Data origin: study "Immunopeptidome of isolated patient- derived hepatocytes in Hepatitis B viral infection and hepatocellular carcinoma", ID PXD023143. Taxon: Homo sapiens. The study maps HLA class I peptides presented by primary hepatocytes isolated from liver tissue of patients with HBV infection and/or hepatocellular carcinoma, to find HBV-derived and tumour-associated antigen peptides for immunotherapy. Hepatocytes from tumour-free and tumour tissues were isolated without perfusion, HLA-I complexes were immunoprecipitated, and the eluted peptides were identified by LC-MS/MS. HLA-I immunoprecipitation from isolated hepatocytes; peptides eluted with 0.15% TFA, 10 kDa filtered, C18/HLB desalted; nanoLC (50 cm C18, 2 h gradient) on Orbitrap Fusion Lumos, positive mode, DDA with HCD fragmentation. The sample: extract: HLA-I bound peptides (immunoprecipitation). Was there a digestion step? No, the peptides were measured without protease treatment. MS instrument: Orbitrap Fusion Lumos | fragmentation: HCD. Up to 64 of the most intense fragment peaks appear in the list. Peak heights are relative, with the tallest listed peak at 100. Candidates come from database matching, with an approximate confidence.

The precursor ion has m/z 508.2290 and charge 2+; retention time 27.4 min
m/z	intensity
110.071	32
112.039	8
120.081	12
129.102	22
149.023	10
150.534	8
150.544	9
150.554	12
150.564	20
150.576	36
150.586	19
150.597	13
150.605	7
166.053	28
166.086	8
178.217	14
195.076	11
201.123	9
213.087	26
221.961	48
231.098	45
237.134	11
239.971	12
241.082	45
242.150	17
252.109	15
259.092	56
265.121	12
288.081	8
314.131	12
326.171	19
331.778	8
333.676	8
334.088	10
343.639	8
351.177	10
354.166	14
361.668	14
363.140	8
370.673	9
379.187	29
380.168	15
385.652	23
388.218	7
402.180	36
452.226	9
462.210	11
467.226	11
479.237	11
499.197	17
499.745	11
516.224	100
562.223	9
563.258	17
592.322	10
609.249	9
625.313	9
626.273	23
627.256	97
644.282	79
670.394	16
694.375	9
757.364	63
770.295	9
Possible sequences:
1) EEIQNHVM(+15.99): 99%
Mods: oxidation on M8 | Chemical formula: C41H66N12O16S | Precursor mass error: -0.6 ppm | Matched intensity: 58% | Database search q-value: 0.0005 | Order not shown by the fragments: none
Labelled peaks: 166.05: y1 | 265.12: y2 | 402.18: y3 | 516.22: y4 | 644.28: y5 | 757.36: y6 | 379.19: y6^2 | 259.09: b2 | 201.12: y2-CH4SO | 452.23: y4-CH4SO | 499.20: y4-NH3 | 627.26: y5-NH3 | 314.13: y5-NH3^2 | 370.67: y6-NH3^2 | 241.08: b2-H2O | 354.17: b3-H2O | 231.10: a2 | 237.13: internal HV | 242.15: internal IQ | 252.11: internal NH | 351.18: internal NHV | 380.17: internal QNH | 479.24: internal QNHV | 110.07: imm. H